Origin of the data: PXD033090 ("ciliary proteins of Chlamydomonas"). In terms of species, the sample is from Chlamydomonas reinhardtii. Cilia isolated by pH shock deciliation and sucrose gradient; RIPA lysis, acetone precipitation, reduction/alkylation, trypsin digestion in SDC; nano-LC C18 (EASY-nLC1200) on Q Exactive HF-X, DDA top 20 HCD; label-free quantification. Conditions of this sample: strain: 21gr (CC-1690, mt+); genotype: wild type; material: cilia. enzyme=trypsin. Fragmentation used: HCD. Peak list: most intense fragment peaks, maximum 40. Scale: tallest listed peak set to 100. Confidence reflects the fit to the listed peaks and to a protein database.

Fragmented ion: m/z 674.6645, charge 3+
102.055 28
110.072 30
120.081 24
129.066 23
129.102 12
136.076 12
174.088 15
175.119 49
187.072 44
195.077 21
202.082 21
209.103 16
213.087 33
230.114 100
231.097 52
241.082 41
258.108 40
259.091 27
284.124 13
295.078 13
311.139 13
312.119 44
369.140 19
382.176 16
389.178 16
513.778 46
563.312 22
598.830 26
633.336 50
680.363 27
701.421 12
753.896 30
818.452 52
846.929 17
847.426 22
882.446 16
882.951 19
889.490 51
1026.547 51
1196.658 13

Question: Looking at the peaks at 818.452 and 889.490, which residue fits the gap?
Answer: Peak-to-peak difference 71.038; matches alanine (A), residue mass 71.037.

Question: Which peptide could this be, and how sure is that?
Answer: EEAGEFYAVHAGKPFVDR [0.99]

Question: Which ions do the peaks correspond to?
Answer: [(231.10, "a2"), (818.45, "y7"), (1026.55, "y9"), (889.49, "y8"), (633.34, "y5"), (175.12, "y1"), (513.78, "y9++"), (312.12, "b3-H2O"), (187.07, "internal GE"), (241.08, "b2-H2O"), (258.11, "internal EAG"), (753.90, "y13++"), (110.07, "H immonium"), (102.06, "a1"), (259.09, "b2"), (680.36, "y12++"), (598.83, "y11++"), (120.08, "F immonium"), (129.07, "internal AG"), (563.31, "y10++"), (847.43, "y15++ 13C"), (882.95, "y16++ 13C"), (369.14, "b4-H2O"), (846.93, "y15++"), (209.10, "internal HA"), (882.45, "y16++"), (382.18, "internal FYA"), (311.14, "internal FY"), (1196.66, "y11"), (136.08, "Y immonium")]

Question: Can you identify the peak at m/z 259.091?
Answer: At m/z 259.091: b2, corresponding to the first 2 residues (EE), charge 1+.

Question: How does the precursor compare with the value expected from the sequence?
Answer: By calculation the m/z is 674.6620, which means an error of +3.6 ppm.

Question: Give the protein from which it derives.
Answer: Nucleoside diphosphate kinase (CHLRE_12g558700v5, A8JGW5), residues 131 to 148.